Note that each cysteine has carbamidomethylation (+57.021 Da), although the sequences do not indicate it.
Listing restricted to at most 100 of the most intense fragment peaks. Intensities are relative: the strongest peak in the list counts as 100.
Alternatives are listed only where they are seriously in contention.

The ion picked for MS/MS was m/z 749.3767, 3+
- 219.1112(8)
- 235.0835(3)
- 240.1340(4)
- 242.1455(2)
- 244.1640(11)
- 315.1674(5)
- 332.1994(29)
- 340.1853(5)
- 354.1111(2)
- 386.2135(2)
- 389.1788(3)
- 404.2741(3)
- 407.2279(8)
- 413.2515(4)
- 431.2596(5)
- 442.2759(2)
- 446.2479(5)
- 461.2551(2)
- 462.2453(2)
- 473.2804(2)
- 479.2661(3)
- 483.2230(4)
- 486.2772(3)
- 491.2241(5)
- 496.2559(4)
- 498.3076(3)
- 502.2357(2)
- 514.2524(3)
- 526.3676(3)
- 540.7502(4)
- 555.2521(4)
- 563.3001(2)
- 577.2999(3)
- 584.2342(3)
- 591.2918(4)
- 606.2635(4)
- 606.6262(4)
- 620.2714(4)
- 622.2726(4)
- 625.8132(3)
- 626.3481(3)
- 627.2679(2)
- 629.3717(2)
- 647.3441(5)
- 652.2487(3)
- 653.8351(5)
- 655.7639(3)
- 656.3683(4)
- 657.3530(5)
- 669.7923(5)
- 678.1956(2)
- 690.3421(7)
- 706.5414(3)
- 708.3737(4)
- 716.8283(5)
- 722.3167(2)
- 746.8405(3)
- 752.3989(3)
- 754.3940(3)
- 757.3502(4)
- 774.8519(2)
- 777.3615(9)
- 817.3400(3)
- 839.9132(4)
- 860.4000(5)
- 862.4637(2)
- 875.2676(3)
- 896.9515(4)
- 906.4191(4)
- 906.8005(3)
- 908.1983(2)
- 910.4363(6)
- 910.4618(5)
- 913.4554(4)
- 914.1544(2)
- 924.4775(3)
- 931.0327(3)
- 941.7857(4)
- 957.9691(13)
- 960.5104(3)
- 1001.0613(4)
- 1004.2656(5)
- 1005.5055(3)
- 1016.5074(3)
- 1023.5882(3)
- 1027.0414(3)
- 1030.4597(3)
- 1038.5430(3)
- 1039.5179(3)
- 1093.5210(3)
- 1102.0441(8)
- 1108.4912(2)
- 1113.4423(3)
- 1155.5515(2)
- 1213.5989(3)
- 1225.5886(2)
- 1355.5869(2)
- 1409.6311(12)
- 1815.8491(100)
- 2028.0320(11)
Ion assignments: 219.1112: b2; 244.1640: y2; 332.1994: b3; 407.2279: y3; 413.2515: b4-18; 431.2596: b4; 462.2453: internal-PAVGH; 591.2918: internal-PAVGHE; 708.3737: y6; 774.8519: y13^2; 957.9691: y17^2; 1005.5055: y18-18^2; 1225.5886: y10; 1815.8491: y16; 2028.0320: y18
Putative peptide: AFLVPAVGHEWMAEMVAYPK
Confidence: 0.90
Formula: C106H156N24O26S2
Calculated mass: 2245.1064 Da
Precursor error: +0.8 ppm
Explained intensity: 41%
Protein match: Uncharacterized protein (CCNA_02986, A0A0H3CB51)
Position in protein: 50-69
Species: Caulobacter vibrioides

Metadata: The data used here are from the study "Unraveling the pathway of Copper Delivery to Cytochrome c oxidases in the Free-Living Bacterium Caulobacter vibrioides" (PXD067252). Sample from Caulobacter vibrioides NA1000. Conditions of this sample: strain: NA1000; material: whole cells. Protein digestion was performed with trypsin. Data were collected on timsTOF Pro.